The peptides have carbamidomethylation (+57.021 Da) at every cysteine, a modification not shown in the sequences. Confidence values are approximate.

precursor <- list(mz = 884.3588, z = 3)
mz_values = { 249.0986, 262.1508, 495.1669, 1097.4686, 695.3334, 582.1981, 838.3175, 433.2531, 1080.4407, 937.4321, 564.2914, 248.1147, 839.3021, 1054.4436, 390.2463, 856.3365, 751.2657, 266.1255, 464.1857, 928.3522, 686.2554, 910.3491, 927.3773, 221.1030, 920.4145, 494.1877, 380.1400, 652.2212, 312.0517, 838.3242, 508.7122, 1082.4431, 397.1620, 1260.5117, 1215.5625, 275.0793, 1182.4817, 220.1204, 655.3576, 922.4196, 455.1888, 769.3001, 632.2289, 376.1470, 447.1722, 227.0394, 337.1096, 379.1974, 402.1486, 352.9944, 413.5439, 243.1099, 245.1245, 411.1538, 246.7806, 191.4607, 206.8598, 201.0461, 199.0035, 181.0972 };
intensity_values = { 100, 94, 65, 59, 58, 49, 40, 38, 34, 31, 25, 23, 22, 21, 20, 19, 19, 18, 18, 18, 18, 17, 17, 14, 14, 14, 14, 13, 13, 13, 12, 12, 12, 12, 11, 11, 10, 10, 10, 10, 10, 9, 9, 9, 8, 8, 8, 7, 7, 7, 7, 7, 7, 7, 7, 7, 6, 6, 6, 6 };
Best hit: QHMDSSTSAASSSNYCNQMMK[Carbamyl]SR
Match confidence: 0.90
Modified residues: carbamylation on K21; Calculated monoisotopic mass: 2650.0629 Da; Precursor mass error: -3.1 ppm; Intensity explained: 69%; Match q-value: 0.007; Protein: Ribonuclease pancreatic (RNASE1, P61823); Protein's organism: Bos taurus; Residues whose order the peaks leave open: Q1-H2, D4-S6, T7-A10, S11-N14, N17-Q18, S22-R23
Interpreted peaks: y2 (262.15); y3 (433.25); y4 (564.29); y5 (695.33); y7 (937.43); y8 (1097.47); y9 (1260.51); b2 (266.13); b3 (397.16); b6 (686.26); b10++ (508.71); y2-NH3 (245.12); y7-NH3 (920.41); y8-NH3 (1080.44); b2-H2O (248.11); b2-NH3 (249.10); b3-NH3 (380.14); b4-H2O (494.19); b4-NH3 (495.17); b5-NH3 (582.20); b7-H2O (769.30); b8-H2O (856.34); b9-H2O (927.38); b9-NH3 (928.35); b9-H2O++ (464.19); internal-NQ (243.11); internal-CN (275.08); internal-SSSN (376.15)

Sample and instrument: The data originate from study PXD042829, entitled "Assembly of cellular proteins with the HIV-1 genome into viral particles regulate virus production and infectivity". The sample is from Homo sapiens. Sample details: strain: SupT1; material: virion RNA interactome capture eluate (oligo(dT) capture of purified viral particles). Protease used: trypsin. What were the spectra measured on? Q Exactive. Fragment peaks have been charge-reduced to 1+ wherever their charge could be determined.